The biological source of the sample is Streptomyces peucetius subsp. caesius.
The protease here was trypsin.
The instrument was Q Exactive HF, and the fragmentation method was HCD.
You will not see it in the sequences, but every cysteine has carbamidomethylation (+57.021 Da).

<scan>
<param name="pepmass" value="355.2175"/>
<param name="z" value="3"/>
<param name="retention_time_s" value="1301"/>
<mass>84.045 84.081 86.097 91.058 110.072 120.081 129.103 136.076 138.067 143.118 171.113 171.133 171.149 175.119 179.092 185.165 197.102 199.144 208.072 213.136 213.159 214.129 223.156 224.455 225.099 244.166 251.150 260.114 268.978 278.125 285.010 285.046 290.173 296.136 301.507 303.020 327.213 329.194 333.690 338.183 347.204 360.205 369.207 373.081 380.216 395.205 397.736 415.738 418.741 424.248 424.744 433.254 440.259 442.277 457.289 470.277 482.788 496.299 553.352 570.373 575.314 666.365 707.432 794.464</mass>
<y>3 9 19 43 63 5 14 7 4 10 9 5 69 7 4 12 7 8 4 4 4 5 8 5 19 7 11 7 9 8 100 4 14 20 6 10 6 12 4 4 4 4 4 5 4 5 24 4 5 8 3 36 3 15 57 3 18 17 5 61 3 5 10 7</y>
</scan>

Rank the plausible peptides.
{"VVASHLGRPK": "confident"}

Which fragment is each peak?
immonium K-17 (84.081); immonium L/I (86.097); immonium H (110.072); y1-18 (129.103); int(VA-28) (143.118); int(VA) (171.113); a2 (171.149); int(SH-28) (197.102); b2 (199.144); int(GR) (214.129); int(HL-28) (223.156); int(SH) (225.099); y2 (244.166); int(HL) (251.150); int(ASH-18) (278.125); int(ASH) (296.136); int(LGR) (327.213); int(SHL) (338.183); int(VASH) (395.205); y7(2+) (397.736); y8-18(2+) (424.248); y8-17(2+) (424.744); y8(2+) (433.254); y4-17 (440.259); y4 (457.289); y9(2+) (482.788); y5 (570.373); y6 (707.432); y7 (794.464)

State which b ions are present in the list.
b2.